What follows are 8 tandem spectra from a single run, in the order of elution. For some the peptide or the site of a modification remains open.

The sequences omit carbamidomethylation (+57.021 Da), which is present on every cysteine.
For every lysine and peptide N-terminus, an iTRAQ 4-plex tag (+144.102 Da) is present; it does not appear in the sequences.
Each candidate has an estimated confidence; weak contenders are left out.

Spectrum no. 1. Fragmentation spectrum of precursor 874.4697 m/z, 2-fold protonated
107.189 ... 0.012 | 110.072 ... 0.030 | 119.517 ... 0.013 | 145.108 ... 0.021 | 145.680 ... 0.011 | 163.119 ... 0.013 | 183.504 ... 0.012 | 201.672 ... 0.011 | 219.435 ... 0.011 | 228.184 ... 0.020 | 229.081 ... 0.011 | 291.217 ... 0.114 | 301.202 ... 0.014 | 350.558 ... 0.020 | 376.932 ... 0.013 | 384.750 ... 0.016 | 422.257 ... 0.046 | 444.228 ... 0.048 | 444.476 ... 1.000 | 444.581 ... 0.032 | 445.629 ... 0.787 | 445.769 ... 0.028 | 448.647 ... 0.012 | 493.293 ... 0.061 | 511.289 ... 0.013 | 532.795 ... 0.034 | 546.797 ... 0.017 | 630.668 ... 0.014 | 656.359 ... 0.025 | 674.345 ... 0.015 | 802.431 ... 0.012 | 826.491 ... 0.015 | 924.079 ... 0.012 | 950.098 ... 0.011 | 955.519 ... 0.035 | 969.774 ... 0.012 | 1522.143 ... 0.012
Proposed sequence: HKETGNHYAMK (90%)
Bond coverage: 5 of 10; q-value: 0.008; Observed mass: 1746.925 Da; Residues whose order the peaks leave open: H1-N6
Fragment ions: 110.072: Imm-H; 145.108: cleaved tag; 291.217: y1; 422.257: y2; 493.293: y3; 546.797: b7^2; 656.359: y4; 955.519: b6

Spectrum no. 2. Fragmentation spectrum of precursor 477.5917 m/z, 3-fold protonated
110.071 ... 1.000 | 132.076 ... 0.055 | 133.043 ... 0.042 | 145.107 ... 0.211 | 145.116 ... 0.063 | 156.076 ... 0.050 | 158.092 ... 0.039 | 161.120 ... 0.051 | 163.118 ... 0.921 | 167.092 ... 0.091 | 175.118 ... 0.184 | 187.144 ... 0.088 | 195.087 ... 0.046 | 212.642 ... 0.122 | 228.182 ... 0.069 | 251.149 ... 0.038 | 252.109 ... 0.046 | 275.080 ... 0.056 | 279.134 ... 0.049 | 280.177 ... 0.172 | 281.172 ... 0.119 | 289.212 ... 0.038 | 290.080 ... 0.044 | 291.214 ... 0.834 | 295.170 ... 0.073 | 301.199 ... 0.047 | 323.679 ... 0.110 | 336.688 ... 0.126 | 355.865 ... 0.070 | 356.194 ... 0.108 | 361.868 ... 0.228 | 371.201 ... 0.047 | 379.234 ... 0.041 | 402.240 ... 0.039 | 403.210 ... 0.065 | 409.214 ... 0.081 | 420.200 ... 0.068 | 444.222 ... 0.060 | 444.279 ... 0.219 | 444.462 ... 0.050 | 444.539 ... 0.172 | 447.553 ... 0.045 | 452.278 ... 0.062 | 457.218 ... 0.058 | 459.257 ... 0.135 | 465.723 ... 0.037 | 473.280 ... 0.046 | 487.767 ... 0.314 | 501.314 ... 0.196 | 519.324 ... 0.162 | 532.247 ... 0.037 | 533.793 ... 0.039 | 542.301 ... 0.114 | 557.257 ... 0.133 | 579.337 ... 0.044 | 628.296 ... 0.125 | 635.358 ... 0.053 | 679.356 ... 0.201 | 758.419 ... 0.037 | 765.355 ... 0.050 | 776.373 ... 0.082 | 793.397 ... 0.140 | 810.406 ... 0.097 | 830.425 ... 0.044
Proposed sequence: unidentified
Observed mass: 1429.753 Da

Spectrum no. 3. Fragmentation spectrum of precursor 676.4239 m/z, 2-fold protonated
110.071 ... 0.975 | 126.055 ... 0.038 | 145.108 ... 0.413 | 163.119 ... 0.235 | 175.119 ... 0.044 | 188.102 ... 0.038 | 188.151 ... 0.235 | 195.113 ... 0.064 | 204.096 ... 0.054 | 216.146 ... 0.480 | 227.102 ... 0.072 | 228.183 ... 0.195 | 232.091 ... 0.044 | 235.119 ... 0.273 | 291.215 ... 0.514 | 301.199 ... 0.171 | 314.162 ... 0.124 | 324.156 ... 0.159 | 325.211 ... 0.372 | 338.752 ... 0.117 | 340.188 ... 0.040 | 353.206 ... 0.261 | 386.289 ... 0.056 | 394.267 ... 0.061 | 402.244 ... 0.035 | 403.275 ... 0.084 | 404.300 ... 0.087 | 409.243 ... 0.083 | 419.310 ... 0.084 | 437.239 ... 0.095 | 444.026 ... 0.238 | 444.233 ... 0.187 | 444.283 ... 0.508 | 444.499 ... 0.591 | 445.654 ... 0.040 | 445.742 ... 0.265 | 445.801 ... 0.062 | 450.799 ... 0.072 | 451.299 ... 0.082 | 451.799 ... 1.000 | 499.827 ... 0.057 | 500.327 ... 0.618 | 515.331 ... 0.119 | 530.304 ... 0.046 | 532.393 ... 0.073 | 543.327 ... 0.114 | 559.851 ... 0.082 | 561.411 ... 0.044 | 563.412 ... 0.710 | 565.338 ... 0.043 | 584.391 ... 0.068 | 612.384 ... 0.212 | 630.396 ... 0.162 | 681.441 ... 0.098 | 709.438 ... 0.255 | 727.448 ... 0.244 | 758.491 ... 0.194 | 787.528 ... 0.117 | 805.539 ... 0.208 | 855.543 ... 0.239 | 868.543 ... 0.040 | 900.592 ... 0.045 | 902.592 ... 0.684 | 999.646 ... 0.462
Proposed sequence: AHPPELKK (95%)
Bond coverage: 6 of 7; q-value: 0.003; Observed mass: 1350.833 Da; Residues whose order the peaks leave open: E5-L6
Fragment ions: 110.071: Imm-H; 145.108: cleaved tag; 188.151: a1; 195.113: int. PP; 216.146: b1; 227.102: int. PE; 235.119: int. HP; 291.215: y1; 324.156: int. PPE; 325.211: a2; 340.188: int. PEL; 353.206: b2; 386.289: int. LK; 394.267: y4-H2O^2; 403.275: y4^2; 437.239: int. PPEL; 451.799: y5^2; 500.327: y6^2; 515.331: int. ELK; 559.851: y7-H2O^2; 563.412: y2; 612.384: int. PELK; 709.438: int. PPELK; 787.528: y4-H2O; 805.539: y4; 902.592: y5; 999.646: y6

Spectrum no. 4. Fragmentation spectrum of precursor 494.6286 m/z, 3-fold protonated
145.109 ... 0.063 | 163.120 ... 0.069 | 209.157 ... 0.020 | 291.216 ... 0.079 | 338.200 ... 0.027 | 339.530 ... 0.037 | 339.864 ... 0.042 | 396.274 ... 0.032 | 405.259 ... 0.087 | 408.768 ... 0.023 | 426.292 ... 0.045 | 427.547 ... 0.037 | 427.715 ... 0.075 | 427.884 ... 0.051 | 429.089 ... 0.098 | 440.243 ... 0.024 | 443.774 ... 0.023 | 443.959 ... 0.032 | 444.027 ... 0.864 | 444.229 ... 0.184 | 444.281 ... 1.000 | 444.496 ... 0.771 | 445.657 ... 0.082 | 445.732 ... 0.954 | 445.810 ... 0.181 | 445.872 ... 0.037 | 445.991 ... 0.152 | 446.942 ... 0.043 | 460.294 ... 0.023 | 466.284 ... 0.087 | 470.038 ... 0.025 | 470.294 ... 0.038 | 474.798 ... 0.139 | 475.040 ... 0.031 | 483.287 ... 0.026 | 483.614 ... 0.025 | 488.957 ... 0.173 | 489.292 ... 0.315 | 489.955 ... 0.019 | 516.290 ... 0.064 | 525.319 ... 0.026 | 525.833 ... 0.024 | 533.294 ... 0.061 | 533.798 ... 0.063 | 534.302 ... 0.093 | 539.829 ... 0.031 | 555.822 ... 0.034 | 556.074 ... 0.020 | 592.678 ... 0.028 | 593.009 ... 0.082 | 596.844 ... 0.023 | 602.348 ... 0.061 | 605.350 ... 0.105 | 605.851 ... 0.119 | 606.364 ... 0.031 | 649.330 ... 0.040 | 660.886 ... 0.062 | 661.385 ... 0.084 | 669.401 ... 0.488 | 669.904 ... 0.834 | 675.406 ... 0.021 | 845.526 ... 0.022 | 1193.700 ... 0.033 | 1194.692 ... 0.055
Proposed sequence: KIFRDEGGK (65%)
Observed mass: 1480.864 Da
Fragment ions: 145.109: cleaved tag; 209.157: b1^2; 291.216: y1; 405.259: y3; 408.768: b4-NH3^2; 466.284: b5-NH3^2; 474.798: b5^2; 488.957: parent-NH3^3; 516.290: y4-H2O; 533.294: y8^2; 533.798: y8^2+i; 534.302: y4; 649.330: y5

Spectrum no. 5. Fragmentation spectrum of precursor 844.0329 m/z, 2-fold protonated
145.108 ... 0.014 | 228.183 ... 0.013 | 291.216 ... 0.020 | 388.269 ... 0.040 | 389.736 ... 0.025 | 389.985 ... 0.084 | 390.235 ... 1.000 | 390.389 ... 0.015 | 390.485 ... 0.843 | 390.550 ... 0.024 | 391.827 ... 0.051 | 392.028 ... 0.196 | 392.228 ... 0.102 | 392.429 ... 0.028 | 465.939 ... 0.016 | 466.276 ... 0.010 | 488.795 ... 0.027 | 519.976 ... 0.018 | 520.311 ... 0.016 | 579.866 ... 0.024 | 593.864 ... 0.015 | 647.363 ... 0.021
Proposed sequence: DKDGKPLLPK (90%)
Bond coverage: 5 of 9; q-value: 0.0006; Observed mass: 1686.051 Da; Residues whose order the peaks leave open: D1-D3, G4-K5, P6-L7
Fragment ions: 145.108: cleaved tag; 291.216: y1; 388.269: y2; 488.795: b5^2; 593.864: b7^2; 647.363: b3

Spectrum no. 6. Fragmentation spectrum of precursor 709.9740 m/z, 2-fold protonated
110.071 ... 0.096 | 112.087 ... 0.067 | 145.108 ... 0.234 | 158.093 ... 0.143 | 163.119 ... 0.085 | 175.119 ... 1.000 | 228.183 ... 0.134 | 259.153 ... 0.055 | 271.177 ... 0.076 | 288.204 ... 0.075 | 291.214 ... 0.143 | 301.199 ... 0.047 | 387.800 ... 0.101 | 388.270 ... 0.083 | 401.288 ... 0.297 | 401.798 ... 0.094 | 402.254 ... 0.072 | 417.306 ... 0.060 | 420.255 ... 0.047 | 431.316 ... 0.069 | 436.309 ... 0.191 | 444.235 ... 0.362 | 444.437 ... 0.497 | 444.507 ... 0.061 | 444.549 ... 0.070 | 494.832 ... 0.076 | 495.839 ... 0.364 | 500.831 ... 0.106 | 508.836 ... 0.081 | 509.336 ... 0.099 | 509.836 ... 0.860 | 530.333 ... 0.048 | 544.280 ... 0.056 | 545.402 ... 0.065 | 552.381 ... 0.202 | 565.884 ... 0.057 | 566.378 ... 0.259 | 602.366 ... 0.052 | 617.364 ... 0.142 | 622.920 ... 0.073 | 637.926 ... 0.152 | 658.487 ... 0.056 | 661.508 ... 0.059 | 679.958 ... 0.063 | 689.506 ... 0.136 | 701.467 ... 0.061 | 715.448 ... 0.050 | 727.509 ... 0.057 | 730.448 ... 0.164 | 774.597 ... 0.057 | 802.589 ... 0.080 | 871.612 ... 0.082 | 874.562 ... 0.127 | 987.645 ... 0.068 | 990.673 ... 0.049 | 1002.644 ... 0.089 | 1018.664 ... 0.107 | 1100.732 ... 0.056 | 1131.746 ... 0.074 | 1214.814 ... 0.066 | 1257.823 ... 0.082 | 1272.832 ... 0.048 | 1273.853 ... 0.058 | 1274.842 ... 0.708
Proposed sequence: KKLSELLR (99%)
Bond coverage: 7 of 7; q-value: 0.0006; Observed mass: 1417.933 Da; Residues whose order the peaks leave open: none
Fragment ions: 112.087: Imm-R-NH3; 158.093: y1-NH3; 175.119: y1; 271.177: y2-NH3; 288.204: y2; 401.288: y3; 417.306: b1; 436.309: b4-H2O^2; 500.831: b5-H2O^2; 509.836: b5^2; 530.333: y4; 566.378: b6^2; 602.366: int. KLSE; 617.364: y5; 622.920: b7^2; 661.508: a2; 689.506: b2; 701.467: parent-NH3^2; 730.448: y6; 774.597: a3; 802.589: b3; 871.612: b4-H2O; 990.673: a5; 1002.644: y7; 1018.664: b5; 1131.746: b6

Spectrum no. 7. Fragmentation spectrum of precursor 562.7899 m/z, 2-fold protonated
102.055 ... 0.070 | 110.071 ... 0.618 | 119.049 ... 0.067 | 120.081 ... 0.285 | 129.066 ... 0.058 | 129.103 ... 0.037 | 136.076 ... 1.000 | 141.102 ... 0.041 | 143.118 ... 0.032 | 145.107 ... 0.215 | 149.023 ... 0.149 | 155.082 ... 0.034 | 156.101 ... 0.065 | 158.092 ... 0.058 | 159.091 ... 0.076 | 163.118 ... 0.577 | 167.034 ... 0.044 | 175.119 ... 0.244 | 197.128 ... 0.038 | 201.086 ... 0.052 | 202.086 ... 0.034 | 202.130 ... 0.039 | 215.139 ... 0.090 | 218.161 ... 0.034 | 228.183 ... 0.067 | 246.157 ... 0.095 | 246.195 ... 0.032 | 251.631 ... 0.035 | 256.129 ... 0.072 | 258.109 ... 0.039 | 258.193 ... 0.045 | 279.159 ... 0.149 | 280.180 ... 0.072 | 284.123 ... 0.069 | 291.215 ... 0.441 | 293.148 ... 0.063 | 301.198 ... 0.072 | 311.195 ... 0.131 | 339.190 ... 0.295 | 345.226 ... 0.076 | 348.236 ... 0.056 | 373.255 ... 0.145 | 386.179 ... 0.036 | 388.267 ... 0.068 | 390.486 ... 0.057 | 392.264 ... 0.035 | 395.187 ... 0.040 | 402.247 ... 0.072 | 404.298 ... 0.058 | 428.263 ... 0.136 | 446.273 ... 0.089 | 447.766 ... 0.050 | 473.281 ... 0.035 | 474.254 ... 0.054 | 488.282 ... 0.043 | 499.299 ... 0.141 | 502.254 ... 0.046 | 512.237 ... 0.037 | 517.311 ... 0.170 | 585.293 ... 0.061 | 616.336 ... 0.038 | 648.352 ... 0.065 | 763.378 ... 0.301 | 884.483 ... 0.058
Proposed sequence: unknown
Observed mass: 1123.565 Da

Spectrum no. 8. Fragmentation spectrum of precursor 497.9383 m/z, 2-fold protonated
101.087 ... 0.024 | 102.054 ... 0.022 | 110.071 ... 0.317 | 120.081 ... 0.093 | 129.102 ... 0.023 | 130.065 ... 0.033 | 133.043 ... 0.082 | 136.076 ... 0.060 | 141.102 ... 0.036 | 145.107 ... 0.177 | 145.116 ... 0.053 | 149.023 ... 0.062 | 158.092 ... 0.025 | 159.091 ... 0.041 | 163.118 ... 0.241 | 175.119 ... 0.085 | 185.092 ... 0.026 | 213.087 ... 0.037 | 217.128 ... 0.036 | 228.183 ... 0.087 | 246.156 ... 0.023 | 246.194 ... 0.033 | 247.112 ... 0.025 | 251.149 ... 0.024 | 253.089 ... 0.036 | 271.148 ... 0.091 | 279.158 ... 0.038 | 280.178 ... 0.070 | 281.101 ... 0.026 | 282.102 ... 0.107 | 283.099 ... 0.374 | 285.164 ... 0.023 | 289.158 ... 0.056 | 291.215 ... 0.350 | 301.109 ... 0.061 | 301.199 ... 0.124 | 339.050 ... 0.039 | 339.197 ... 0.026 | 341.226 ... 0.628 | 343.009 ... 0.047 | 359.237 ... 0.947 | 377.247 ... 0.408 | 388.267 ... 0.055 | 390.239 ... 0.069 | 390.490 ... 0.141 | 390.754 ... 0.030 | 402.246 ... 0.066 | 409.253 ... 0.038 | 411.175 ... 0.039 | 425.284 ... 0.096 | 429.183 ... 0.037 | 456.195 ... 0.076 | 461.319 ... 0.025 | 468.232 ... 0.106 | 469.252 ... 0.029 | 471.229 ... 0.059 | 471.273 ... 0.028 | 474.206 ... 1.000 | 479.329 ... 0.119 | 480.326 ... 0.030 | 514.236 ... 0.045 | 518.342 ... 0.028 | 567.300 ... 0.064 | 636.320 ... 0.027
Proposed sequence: not identified
Observed mass: 993.862 Da

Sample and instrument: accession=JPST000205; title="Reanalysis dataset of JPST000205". Sampled organism(s): Homo sapiens. iTRAQ 4-plex labelled peptides from HCT116 clones, SCX fractionation, reversed-phase LC-MS/MS on LTQ Orbitrap Velos with HCD (and CID) fragmentation. Experimental condition: strain: HCT116; material: cells; health: colorectal cancer; itraq mix: metastatic clone (116, 117) vs non-metastatic parent clone (114, 115). The enzyme used for digestion was trypsin. MS used: LTQ Orbitrap Velos.